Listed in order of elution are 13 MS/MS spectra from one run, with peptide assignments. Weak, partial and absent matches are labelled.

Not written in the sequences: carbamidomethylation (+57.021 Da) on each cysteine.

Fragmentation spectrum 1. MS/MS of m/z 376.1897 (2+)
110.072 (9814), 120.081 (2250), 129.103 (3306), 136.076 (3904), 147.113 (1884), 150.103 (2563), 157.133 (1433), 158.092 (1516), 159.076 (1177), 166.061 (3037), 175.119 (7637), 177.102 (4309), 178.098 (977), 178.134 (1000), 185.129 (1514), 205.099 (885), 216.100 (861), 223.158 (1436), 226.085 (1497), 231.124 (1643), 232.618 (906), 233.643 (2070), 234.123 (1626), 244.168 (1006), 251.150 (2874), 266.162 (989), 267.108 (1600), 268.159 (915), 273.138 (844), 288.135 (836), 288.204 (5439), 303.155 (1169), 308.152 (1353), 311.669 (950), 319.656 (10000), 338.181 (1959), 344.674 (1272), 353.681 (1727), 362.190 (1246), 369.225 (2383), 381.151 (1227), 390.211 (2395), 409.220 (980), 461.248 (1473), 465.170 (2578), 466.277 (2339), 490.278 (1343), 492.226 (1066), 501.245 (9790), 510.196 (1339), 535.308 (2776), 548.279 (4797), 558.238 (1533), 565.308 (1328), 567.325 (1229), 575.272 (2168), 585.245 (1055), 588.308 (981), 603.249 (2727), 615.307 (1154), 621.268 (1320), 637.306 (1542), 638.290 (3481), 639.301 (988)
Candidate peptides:
#1 GEGVAYR - 0.65
Assignments: y(1) +R (175.119), y(2) +Y (338.181), y(3) +A (409.220), y(5) +GV (565.308), y(1)-NH3 (158.092), y(4)-H2O (490.278), y(5)-NH3 (548.279), b(3)-H2O (226.085), a(2) (159.076), a(3) (216.100), immonium Y (136.076)

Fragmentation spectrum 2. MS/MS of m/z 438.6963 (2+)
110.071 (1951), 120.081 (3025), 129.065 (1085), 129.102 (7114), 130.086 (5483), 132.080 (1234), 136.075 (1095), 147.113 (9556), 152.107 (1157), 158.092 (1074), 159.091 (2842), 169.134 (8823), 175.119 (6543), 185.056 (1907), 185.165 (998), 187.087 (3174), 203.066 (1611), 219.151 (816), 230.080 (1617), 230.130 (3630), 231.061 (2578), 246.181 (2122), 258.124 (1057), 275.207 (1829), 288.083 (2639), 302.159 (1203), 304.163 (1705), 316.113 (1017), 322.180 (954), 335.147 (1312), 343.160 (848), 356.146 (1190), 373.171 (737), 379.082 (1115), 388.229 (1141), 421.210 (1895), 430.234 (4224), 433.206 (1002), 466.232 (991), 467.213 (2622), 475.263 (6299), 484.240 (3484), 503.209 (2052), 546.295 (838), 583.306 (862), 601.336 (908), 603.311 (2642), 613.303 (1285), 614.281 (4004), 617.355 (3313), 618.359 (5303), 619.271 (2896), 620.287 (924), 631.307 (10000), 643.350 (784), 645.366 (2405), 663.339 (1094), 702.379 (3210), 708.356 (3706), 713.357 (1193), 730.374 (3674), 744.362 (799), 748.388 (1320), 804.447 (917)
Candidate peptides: no reliable match

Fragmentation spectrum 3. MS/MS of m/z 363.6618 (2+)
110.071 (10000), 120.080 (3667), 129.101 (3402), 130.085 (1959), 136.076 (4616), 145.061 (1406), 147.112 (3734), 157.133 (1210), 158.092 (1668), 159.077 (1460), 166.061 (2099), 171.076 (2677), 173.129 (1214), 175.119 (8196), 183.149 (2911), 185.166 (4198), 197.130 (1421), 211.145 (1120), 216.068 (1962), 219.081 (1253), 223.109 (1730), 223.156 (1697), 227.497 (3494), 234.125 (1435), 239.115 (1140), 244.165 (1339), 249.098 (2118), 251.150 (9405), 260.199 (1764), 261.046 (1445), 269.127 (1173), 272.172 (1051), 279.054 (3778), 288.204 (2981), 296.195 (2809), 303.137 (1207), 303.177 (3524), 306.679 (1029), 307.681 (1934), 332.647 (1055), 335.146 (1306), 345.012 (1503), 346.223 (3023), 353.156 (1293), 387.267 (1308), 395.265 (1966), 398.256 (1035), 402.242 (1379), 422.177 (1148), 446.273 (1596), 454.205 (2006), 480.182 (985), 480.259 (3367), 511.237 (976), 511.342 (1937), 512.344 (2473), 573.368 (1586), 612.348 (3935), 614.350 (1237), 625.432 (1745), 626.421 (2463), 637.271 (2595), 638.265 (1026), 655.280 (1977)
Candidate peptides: unidentified

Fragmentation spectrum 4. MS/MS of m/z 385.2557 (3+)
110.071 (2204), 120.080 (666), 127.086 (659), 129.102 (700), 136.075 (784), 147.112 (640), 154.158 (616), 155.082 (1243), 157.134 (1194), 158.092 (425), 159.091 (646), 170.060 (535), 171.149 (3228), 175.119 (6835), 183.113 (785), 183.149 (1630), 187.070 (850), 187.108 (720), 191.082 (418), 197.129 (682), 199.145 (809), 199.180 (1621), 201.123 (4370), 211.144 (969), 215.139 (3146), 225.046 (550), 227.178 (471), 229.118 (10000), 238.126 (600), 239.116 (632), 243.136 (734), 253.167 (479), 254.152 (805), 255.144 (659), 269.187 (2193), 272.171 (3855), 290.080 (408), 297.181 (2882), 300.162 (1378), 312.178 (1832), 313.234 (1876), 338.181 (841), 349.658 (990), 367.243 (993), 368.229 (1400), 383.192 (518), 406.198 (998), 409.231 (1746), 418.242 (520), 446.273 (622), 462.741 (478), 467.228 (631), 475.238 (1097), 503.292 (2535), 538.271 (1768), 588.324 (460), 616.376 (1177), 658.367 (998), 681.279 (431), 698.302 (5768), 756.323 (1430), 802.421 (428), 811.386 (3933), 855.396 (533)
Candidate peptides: unidentified

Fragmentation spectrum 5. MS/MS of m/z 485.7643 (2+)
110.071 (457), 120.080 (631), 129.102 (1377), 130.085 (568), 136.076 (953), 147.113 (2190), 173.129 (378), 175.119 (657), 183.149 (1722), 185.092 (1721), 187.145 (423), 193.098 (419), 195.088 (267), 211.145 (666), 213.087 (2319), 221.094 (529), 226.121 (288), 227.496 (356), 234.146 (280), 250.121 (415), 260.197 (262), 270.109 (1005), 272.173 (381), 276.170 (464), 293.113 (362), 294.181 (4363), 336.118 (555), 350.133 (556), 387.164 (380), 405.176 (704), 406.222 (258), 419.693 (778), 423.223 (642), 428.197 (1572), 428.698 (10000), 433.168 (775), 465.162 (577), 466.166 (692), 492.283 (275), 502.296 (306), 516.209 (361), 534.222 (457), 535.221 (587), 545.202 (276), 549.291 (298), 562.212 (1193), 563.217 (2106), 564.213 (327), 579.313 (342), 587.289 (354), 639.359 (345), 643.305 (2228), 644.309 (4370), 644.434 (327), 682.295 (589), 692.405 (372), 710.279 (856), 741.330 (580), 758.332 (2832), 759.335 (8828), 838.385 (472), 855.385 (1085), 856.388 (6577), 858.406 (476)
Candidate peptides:
#1 LPPPSSSASK - 0.60
Assignments: y(1) +K (147.113), y(2) +S (234.146), b(2) +LP (211.145), b(5) +PPS (492.283), b(6) +S (579.313), y(1)-H2O (129.102), y(1)-NH3 (130.085), a(2) (183.149)

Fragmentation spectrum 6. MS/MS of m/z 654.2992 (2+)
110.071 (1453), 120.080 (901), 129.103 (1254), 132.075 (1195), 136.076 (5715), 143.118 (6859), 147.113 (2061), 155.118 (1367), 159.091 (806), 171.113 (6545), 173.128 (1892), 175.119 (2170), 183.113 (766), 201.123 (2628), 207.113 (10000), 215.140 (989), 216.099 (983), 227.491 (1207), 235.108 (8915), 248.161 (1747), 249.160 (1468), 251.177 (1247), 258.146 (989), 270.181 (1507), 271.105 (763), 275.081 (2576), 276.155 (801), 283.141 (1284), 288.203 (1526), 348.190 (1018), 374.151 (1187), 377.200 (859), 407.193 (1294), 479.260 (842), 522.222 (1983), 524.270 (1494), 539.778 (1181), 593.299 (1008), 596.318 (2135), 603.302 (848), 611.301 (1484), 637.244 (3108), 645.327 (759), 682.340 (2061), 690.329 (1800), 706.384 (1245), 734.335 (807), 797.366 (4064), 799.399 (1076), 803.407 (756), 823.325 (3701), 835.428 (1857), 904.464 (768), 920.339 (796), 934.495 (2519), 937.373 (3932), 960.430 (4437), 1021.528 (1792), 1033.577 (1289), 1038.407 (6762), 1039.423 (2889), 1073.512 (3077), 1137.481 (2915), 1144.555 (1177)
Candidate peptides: no confident match
A peptide near this m/z would explain some peaks: YALYDASFETK (2+, m/z 654.31): y(1) (147.113), b(2) (235.108), y(2) (248.161), b(3) (348.190), y(4) (524.270), y(5) (611.301), y(6) (682.340), y(7) (797.366), y(8) (960.430), y(9) (1073.512), y(10) (1144.555)

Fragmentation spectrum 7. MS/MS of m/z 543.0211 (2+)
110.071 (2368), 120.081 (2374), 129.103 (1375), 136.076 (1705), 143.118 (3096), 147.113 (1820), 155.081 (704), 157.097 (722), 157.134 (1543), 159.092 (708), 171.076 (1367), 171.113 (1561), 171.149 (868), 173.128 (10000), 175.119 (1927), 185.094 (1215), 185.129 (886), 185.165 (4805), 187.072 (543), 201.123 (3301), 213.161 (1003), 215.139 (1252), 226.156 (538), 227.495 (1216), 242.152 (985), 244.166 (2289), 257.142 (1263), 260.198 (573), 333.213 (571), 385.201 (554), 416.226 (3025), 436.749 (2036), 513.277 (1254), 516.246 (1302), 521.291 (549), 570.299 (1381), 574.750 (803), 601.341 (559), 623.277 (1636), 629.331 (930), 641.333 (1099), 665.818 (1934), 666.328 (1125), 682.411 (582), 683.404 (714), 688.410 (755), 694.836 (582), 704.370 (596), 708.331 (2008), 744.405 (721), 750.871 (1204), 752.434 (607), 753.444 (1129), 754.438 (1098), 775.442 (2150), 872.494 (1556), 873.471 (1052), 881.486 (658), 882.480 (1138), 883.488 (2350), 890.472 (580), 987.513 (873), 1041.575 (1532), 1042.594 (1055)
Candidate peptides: no reliable match

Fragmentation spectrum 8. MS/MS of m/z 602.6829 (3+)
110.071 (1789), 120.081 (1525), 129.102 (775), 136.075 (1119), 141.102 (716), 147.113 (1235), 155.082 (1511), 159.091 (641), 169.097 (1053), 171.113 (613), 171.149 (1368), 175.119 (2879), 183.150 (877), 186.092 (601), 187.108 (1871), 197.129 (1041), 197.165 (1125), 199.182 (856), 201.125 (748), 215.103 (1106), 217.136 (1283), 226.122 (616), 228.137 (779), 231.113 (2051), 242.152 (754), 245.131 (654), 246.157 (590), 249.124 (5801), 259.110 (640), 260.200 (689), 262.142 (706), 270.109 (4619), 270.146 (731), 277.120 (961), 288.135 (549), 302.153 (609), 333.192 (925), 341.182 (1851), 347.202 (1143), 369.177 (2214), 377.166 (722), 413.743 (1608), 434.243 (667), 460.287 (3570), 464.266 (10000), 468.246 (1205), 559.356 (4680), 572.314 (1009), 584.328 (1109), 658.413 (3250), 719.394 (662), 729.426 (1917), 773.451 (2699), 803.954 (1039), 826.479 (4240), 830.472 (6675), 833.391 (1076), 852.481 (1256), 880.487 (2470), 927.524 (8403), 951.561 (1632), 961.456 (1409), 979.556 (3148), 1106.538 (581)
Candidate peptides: no reliable match
A peptide near this m/z would explain some peaks: EFPGDVVLTAR (2+, m/z 602.32): y(1) (175.119), y(2) (246.157), b(2) (277.120), y(3) (347.202), y(4) (460.287), y(5) (559.356), y(7) (773.451), y(8) (830.472), y(9) (927.524)

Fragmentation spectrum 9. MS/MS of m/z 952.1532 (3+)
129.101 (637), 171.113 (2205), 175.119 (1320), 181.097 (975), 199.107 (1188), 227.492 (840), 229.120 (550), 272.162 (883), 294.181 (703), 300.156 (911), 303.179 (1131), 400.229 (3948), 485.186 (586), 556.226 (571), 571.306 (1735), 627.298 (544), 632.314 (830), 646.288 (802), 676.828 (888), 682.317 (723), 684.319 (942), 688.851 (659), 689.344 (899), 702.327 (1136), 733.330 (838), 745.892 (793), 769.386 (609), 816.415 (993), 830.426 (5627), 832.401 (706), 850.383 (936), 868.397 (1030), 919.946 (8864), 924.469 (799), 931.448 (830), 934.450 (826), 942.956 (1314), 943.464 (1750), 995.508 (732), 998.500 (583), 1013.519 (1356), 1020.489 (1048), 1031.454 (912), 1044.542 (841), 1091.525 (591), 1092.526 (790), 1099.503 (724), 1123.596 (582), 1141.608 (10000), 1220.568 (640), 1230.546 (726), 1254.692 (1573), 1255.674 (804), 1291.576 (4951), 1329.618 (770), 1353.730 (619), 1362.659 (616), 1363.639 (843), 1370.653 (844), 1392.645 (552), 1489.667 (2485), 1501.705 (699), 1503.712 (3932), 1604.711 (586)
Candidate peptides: unknown
A peptide near this m/z would explain some peaks: EGIDPTPYYWYTDQR (2+, m/z 952.43): y(1) (175.119), b(3) (300.156), y(2) (303.179), y(5) (682.317), y(6) (868.397), y(7) (1031.454), y(9) (1291.576), y(11) (1489.667), y(12) (1604.711)

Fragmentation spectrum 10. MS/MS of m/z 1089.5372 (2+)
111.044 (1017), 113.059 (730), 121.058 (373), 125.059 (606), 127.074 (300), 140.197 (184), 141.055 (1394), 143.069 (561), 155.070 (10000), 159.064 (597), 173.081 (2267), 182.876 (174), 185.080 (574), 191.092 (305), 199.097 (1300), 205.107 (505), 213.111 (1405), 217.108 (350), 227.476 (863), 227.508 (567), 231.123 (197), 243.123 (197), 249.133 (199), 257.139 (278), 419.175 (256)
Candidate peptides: unidentified

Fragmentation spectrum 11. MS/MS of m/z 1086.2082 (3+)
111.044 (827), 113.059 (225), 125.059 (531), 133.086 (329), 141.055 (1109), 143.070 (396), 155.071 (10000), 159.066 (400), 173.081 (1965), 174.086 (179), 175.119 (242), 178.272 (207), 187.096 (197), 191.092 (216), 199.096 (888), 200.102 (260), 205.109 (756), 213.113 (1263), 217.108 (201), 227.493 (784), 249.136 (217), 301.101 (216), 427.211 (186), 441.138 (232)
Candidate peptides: no reliable match

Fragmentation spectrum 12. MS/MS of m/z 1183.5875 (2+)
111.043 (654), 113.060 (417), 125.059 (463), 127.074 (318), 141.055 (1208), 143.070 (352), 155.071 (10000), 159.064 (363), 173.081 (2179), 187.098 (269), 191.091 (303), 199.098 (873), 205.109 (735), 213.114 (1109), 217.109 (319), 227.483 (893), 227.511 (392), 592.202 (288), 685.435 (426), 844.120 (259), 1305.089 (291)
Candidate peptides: no reliable match

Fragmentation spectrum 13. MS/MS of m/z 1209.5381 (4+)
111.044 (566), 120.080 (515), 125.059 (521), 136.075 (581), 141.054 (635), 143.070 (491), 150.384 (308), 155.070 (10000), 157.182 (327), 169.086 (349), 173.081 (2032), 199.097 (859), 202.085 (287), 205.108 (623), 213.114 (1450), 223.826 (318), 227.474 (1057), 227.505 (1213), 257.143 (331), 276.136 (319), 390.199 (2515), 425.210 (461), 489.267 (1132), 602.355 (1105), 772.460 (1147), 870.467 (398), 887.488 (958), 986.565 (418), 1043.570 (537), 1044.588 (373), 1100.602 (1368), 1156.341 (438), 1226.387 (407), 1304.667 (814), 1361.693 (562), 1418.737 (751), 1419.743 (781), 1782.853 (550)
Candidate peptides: no reliable match

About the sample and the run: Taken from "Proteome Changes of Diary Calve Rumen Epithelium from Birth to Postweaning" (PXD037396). The origin of the sample is Bos taurus. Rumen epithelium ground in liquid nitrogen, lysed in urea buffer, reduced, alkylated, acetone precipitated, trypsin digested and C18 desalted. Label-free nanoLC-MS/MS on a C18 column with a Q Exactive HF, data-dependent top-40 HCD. Recorded for this sample: strain: Holstein; material: rumen epithelium. The proteins were cleaved with trypsin. Spectra were recorded on Q Exactive HF using HCD fragmentation.